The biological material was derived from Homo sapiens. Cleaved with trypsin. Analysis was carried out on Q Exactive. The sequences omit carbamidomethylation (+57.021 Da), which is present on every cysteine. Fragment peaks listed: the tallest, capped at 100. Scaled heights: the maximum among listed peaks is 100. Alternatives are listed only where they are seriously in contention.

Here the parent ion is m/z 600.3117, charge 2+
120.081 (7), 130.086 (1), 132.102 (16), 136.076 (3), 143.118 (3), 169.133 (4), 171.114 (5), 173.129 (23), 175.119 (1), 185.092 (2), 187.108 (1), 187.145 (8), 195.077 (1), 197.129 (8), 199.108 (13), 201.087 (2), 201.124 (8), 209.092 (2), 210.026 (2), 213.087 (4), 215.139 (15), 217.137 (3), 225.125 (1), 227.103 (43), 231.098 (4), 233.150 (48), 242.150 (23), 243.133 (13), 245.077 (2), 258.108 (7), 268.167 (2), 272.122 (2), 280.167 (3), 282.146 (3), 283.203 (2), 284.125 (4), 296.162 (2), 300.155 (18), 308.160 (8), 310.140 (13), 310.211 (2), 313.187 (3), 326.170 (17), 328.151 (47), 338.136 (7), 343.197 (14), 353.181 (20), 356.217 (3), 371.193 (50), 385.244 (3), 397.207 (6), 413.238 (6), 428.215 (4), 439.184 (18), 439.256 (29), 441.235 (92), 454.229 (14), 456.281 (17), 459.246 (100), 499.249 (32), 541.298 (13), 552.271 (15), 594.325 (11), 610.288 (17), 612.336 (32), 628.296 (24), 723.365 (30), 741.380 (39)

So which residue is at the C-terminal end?
Residue: leucine or isoleucine (L/I).

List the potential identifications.
1. AGLELGAEPETI [99%]

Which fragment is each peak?
* 459.246 = y4
* 441.235 = y4-H2O
* 371.193 = b4
* 233.150 = y2
* 328.151 = internal-PET
* 227.103 = internal-EP
* 741.380 = b8
* 612.336 = b7
* 723.365 = b8-H2O
* 242.150 = b3
* 353.181 = b4-H2O
* 300.155 = internal-GLE
* 132.102 = y1
* 215.139 = y2-H2O
* 343.197 = a4
* 310.140 = internal-PET-H2O
* 541.298 = b6
* 243.133 = internal-LE
* 199.108 = internal-EP-CO
* 594.325 = b7-H2O
* 258.108 = internal-GAE
* 413.238 = internal-GLEL
* 171.114 = internal-GL
* 213.087 = internal-ET-H2O
* 231.098 = internal-ET
* 282.146 = internal-GLE-H2O
* 143.118 = internal-GL-CO
* 356.217 = internal-LEL
* 209.092 = internal-EP-H2O
* 201.087 = internal-AE
* 225.125 = internal-LE-H2O

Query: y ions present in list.
y1, y2 and y4.

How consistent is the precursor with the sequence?
Error in ppm: +0.6 (calculated m/z 600.3113).